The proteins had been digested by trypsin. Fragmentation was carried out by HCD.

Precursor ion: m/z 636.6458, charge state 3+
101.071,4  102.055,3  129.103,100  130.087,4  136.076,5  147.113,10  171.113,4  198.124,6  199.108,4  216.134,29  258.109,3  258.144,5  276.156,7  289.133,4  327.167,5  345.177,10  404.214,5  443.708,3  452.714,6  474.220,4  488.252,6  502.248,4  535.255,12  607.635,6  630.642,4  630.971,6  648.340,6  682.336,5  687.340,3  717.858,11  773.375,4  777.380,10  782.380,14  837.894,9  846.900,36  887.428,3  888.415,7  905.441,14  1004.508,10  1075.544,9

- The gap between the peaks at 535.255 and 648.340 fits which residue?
  With a residue mass of 113.084, leucine or isoleucine (L/I) matches the gap of 113.085.

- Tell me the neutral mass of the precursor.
  From (m/z − 1.00728) × 3 we get 1906.916 Da.

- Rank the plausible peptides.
  SKEEAC[+57.0215]KAVQEIMQEK
Estimated confidence: secure

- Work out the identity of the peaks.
  Q immonium	101.071
E immonium	102.055
y(1)-H2O	129.103
y(1)-NH3	130.087
y(1)	147.113
internal-AV	171.113
b(2)-H2O	198.124
b(2)-NH3	199.108
b(2)	216.134
internal-QE	258.109
y(2)-H2O	258.144
y(2)	276.156
internal-C[+57.0215]K	289.133
b(3)-H2O	327.167
b(3)	345.177
y(3)	404.214
b(8)-H2O++	443.708
b(8)++	452.714
b(4)	474.220
b(9)++	502.248
y(4)	535.255
y(15)+++	607.635
precursor-H2O+++	630.642
precursor-NH3+++	630.971
y(5)	648.340
y(11)++	682.336
b(12)++	687.340
y(12)++	717.858
y(13)-H2O++	773.375
y(6)	777.380
y(13)++	782.380
y(14)-H2O++	837.894
y(14)++	846.900
y(7)-H2O	887.428
y(7)-NH3	888.415
y(7)	905.441
y(8)	1004.508
y(9)	1075.544